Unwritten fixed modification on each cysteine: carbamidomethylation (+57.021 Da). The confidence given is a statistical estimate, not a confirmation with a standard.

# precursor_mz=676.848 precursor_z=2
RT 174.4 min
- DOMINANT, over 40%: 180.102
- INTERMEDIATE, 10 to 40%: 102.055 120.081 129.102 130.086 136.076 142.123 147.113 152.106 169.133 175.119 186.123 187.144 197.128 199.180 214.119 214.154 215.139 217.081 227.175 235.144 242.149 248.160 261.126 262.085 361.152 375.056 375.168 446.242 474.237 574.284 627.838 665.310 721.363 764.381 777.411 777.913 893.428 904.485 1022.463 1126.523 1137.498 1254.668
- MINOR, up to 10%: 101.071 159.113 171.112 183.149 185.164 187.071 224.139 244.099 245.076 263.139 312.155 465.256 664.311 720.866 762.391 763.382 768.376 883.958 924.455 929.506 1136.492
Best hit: QLLYNFPSDQK
P(correct): 80%
Could also be: LLSDGVGCQYLK, probability 10%
Different peptides fit this precursor.
Neutral mass: 1351.681 Da
Assigned peaks for the first candidate: y1 (147.113); y5 (574.284); y6 (721.363); b2 (242.149); y1-H2O (129.102); y1-NH3 (130.086); b2-H2O (224.139); b6-NH3 (762.391); a1 (101.071); a2 (214.154); immonium F (120.081); immonium Y (136.076)

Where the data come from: The sample was prepared from Trichoplax sp. H2. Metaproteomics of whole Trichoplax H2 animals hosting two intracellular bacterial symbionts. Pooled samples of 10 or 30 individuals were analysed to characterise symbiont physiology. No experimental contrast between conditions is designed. Experimental condition: material: whole animals. Digestion of the proteins employed trypsin. For these measurements the instrument was Q Exactive and fragmentation was done by HCD.